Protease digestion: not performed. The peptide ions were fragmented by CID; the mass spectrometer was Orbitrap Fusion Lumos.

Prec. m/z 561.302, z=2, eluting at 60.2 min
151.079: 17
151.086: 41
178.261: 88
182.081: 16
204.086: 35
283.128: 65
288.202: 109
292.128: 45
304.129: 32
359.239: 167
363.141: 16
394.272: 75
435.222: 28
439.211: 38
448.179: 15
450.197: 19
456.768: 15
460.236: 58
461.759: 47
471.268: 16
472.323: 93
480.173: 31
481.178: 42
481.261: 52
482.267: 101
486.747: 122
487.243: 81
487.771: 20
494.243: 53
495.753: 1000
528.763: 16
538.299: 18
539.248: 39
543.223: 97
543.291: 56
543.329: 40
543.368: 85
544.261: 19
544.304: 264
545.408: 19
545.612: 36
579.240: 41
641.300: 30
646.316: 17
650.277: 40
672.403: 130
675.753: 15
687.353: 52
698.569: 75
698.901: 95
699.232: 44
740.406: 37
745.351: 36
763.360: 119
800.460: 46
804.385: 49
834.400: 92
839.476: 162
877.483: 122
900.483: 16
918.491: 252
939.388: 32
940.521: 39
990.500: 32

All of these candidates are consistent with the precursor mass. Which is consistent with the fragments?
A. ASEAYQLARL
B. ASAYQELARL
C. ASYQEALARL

The answer is C. Matched b and y ions per candidate: 9 for A, 9 for B and 13 for C.

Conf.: almost certain
Ion assignments: 495.753 [b9++]; 359.239 [y3]; 672.403 [y6]; 486.747 [b9-H2O++]; 763.360 [b7]; 288.202 [y2]; 482.267 [y8++]; 472.323 [y4]; 834.400 [b8]; 487.243 [b9-NH3++]; 800.460 [y7]; 292.128 [internal-YQ]; 579.240 [b5]; 650.277 [b6]; 745.351 [b7-H2O]; 990.500 [b9]; 304.129 [b3-H2O]; 450.197 [b4]